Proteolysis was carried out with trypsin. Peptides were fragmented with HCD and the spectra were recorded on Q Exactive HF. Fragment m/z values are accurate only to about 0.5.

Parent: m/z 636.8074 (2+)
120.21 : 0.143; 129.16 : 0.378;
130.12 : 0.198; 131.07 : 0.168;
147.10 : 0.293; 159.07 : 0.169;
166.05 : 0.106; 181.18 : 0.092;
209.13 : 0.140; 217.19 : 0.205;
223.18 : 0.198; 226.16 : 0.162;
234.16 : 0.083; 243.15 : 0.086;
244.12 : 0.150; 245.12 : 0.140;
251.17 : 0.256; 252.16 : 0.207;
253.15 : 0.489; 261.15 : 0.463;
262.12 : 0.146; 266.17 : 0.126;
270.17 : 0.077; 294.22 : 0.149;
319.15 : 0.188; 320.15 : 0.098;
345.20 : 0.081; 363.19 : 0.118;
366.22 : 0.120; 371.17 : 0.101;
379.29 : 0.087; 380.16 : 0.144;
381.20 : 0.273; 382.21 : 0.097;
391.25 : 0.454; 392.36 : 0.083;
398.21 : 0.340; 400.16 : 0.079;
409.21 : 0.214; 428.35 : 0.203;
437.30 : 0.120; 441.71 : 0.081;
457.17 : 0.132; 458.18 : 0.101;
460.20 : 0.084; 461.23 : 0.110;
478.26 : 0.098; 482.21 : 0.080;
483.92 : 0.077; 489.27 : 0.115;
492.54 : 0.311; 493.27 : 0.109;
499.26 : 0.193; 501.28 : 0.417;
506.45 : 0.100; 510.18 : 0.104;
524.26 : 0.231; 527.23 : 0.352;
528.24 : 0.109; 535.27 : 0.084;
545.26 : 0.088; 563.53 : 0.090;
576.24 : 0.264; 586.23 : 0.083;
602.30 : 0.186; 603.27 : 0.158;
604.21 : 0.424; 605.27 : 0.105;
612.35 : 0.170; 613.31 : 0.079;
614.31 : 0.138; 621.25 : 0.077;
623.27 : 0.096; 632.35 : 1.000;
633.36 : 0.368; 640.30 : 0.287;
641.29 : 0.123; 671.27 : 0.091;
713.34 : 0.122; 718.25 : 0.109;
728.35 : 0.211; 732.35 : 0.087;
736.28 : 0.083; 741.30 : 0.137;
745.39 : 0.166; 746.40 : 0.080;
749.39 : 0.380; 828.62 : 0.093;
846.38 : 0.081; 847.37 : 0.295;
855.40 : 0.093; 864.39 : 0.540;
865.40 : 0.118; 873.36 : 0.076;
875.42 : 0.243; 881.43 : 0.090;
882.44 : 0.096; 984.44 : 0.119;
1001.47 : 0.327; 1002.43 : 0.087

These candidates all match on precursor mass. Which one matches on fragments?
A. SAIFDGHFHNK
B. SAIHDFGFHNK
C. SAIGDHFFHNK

SAIHDFGFHNK, option B. The b and y ions that match come to 11 for A, 17 for B and 11 for C.

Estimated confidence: almost certain, 99%
Interpreted peaks:
864.39: y7
261.15: y2
391.25: b4-H2O
501.28: y8 2+
749.39: y6
129.16: y1-H2O
527.23: y4-H2O
398.21: y3
1001.47: y8
847.37: y7-NH3 or a8
147.10: y1
381.20: a4 or y3-NH3
875.42: b8
524.26: b5
409.21: b4
728.35: b7
602.30: y5
159.07: b2
244.12: a3 or y2-NH3
380.16: y3-H2O
120.21: imm. F
984.44: y8-NH3 or a9
865.40: y7 13C
671.27: b6
545.26: y4
732.35: y6-NH3
1002.43: y8 13C
243.15: y2-H2O
392.36: b4-H2O 13C
846.38: y7-H2O